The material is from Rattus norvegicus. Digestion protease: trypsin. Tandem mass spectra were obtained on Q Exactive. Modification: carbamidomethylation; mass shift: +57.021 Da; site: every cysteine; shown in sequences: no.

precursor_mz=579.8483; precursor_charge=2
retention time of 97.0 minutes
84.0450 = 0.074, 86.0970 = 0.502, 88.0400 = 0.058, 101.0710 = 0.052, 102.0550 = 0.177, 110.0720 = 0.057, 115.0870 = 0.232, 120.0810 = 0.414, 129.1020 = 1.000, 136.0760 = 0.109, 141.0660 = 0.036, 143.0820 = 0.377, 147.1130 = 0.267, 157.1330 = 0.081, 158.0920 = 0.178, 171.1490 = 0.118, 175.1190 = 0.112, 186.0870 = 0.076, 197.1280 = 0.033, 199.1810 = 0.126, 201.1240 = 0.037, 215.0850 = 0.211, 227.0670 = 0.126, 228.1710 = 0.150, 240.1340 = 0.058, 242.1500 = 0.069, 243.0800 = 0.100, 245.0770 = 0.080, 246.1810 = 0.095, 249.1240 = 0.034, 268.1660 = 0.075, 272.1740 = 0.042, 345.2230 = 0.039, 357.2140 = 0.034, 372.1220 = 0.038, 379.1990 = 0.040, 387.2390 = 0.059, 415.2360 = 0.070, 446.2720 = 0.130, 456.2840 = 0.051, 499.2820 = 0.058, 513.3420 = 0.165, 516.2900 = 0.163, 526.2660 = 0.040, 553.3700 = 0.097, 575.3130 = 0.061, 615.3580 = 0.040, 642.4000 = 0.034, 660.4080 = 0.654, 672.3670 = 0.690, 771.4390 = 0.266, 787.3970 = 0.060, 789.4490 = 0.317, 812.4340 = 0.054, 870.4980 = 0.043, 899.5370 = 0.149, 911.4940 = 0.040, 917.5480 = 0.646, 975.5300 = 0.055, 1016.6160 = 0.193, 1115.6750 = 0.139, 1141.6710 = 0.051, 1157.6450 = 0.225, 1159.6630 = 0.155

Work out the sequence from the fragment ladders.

Precursor m/z = 579.8483, charge = 2+, neutral mass = 1157.682 Da.

y series from the C-terminal end, starting value H2O + H+ (19.018):
y1 147.1130: +128.0952 = K
y2 246.1810: +99.0680 = V
y(n) 660.4080: +414.2270 = a gap (residues unknown)
y(n) 789.4490: +129.0410 = E
y(n) 917.5480: +128.0990 = K
y(n) 1016.6160: +99.0680 = V
Interval from the last y ion to the full peptide (MH+): 142.07 = perhaps A + A

b series | from N-terminus | start H+ (1.007):
b(n) 143.0820: +142.0747 = perhaps A + A
b(n) 242.1500: +99.0680 = V
b(n) 499.2820: +257.1320 = a gap that fits A + W, or E + K, or R + T (order open)

Putting the steps together: {142.0747}VKE{414.2270}VK. This is not a full sequence.

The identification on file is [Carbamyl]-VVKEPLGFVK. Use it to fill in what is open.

142.0747 Da is [Carbamyl]-V, whose residues add up to 142.074.
414.2270 Da is PLGF, whose residues add up to 414.227.
The peptide's calculated mass is 1157.681 Da.

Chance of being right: 0.90
Assigned peaks: 84.0450 = imm. E-18, 86.0970 = imm. L/I, 102.0550 = imm. E, 115.0870 = a_1, 120.0810 = imm. F, 129.1020 = y_1-18, 143.0820 = b_1, 147.1130 = y_1, 228.1710 = y_2-18, 242.1500 = b_2, 246.1810 = y_2, 268.1660 = int(PLG), 357.2140 = int(VKE), 415.2360 = int(PLGF), 499.2820 = b_4, 660.4080 = y_6, 771.4390 = y_7-18, 789.4490 = y_7, 899.5370 = y_8-18, 917.5480 = y_8, 1016.6160 = y_9